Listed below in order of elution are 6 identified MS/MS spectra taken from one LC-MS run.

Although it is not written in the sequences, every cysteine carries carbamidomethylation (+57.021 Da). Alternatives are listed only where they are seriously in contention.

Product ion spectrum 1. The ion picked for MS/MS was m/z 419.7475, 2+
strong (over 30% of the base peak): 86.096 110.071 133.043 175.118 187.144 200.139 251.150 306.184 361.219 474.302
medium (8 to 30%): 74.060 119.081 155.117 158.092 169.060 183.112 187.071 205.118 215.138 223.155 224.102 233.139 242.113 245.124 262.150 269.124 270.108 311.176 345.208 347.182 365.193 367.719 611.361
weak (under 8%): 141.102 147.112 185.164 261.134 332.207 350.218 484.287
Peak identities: imm L/I (86.096) | imm H (110.071) | y(1)-NH3 (158.092) | y(1) (175.118) | a(2) (200.139) | LH-CO internal (223.155) | y(2)-NH3 (245.124) | LH internal (251.150) | y(2) (262.150) | y(5)(2+) (306.184) | b(3)-H2O (347.182) | HLV internal (350.218) | y(3) (361.219) | b(3) (365.193) | y(4) (474.302) | y(5) (611.361)
Putative IDs: {"NLHLVSR": 0.99}
Theoretical neutral mass: 837.4821 Da; Error: -2.0 ppm; Share of listed intensity explained: 60%; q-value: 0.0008; Protein: Tyrosine-protein kinase receptor UFO (AXL, P30530); Species: Homo sapiens

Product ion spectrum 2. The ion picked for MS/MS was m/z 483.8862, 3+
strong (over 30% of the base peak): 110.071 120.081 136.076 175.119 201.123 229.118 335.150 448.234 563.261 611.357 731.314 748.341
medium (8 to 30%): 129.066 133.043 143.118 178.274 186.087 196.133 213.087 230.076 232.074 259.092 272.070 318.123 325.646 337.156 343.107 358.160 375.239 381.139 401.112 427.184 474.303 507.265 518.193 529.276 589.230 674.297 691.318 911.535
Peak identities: imm C(cam) (133.043) | y(1) (175.119) | GQ internal (186.087) | a(2) (201.123) | b(2) (229.118) | CA internal (232.074) | EE internal (259.092) | y(2)-NH3 (318.123) | y(2) (335.150) | y(5)-H2O(2+) (337.156) | b(3) (358.160) | y(3) (448.234) | b(4) (518.193) | y(4) (563.261) | b(5) (589.230) | y(5)-NH3 (674.297) | y(5) (691.318) | y(6)-NH3 (731.314) | y(6) (748.341)
Putative IDs: {"VEECALGQDLCR": 0.99}
Theoretical neutral mass: 1448.6388 Da; Error: -1.4 ppm; Share of listed intensity explained: 62%; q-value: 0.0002; Protein: Urokinase plasminogen activator surface receptor (PLAUR, Q03405); Species: Homo sapiens

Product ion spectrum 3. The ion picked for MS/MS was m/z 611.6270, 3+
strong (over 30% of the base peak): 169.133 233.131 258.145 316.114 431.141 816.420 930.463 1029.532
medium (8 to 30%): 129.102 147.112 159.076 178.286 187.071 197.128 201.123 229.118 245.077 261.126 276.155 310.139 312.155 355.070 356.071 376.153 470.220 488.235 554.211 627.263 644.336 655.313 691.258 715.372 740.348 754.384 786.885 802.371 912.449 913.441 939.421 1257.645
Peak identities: y(1)-H2O (129.102) | y(1) (147.112) | DA-CO internal (159.076) | DA internal (187.071) | b(2)-CH4SO (197.128) | LD-CO internal (201.123) | LD internal (229.118) | a(2) (233.131) | ED internal (245.077) | y(2)-H2O (258.145) | b(2) (261.126) | y(2) (276.155) | b(3)-CH4SO (312.155) | DAE internal (316.114) | b(3) (376.153) | DAED internal (431.141) | y(4)-H2O (470.220) | y(4) (488.235) | b(6)-CH4SO (627.263) | y(5) (644.336) | b(6) (691.258) | y(6) (715.372) | b(7)-CH4SO (740.348) | y(14)(2+) (786.885) | y(7) (816.420) | y(8)-H2O (912.449) | y(8)-NH3 (913.441) | y(8) (930.463) | y(9) (1029.532) | y(11) (1257.645)
Putative IDs: {"M(+15.99)LDAEDIVNTARPDEK": 0.99}
Theoretical neutral mass: 1831.8622 Da; Error: -1.6 ppm; Share of listed intensity explained: 81%; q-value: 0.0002; Protein: Alpha-actinin-4 (ACTN4, O43707); Species: Homo sapiens

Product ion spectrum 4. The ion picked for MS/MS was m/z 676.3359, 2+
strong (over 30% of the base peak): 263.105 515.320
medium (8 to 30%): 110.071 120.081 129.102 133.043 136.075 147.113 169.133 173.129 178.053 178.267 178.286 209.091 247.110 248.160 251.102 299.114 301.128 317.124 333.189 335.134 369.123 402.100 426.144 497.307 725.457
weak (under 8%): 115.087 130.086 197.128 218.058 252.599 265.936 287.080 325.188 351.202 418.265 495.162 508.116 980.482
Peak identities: y(1)-H2O (129.102) | y(1)-NH3 (130.086) | imm C(cam) (133.043) | y(1) (147.113) | b(2) (209.091) | CG internal (218.058) | y(2) (248.160) | NPL internal (325.188) | b(3) (369.123) | y(4) (418.265) | b(4) (426.144) | b(5)-H2O (495.162) | y(5)-H2O (497.307) | y(5) (515.320) | y(7) (725.457)
Putative IDs: {"(-17.03)-QPCGSNPLPGLTK": 0.99}
Theoretical neutral mass: 1350.6602 Da; Error: -2.2 ppm; Share of listed intensity explained: 46%; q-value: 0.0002; Protein: Latent-transforming growth factor beta-binding protein 3 (LTBP3, Q9NS15); Species: Homo sapiens

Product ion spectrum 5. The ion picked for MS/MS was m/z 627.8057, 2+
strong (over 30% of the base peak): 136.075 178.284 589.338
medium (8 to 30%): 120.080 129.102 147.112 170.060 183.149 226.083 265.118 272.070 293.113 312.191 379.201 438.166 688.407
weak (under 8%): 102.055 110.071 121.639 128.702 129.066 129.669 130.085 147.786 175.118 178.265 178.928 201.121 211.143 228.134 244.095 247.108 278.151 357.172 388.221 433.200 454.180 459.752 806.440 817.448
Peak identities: imm E (102.055) | y(1)-H2O (129.102) | y(1)-NH3 (130.085) | imm Y (136.075) | y(1) (147.112) | PI-CO internal (183.149) | PI internal (211.143) | a(2) (247.108) | YE-CO internal (265.118) | y(2) (278.151) | YE internal (293.113) | PIT internal (312.191) | y(3) (379.201) | b(3) (438.166) | y(5) (589.338) | y(6) (688.407) | y(7) (817.448)
Putative IDs: {"(-17.03)-QYYEVPITMK": 0.99}
Theoretical neutral mass: 1253.6002 Da; Error: -2.7 ppm; Share of listed intensity explained: 59%; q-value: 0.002; Protein: Coiled-coil domain-containing protein 80 (CCDC80, Q76M96); Species: Homo sapiens

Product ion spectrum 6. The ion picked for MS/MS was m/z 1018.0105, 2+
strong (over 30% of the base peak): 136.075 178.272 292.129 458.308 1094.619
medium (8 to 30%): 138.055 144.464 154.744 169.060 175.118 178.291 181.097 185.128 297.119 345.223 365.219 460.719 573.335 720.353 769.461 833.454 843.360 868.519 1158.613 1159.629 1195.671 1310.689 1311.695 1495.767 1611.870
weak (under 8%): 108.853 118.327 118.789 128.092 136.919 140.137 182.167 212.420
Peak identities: imm Y (136.075) | y(1) (175.118) | b(2) (185.128) | y(3) (345.223) | y(4) (458.308) | y(5) (573.335) | y(7) (833.454) | y(8)-CH4SO (868.519) | y(10)-CH4SO (1094.619) | y(10) (1158.613) | y(11)-CH4SO (1195.671) | y(12)-CH4SO (1310.689) | y(12)-CH4SO+i (1311.695) | y(14)-CH4SO (1495.767)
Putative IDs: {"LAYQGQDTPEVLM(+15.99)DIGLR": 0.90}
Theoretical neutral mass: 2034.0092 Da; Error: -1.3 ppm; Share of listed intensity explained: 59%; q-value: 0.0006; Protein: Tyrosine-protein kinase receptor UFO (AXL, P30530); Species: Homo sapiens

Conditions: This one is from Homo sapiens. The study asks how leader and follower cell subpopulations, isolated from a collectively invading cancer cell population by image-guided selection (SaGA), communicate during cooperative invasion. Conditioned media from the two subpopulations were compared by label-free proteomics to define differences in their secreted proteins. Sample conditions: material: conditioned medium; strain: follower subpopulation. Protease: trypsin. MS instrument: Thermo Orbitrap Fusion Lumos Tribrid | fragmentation: HCD.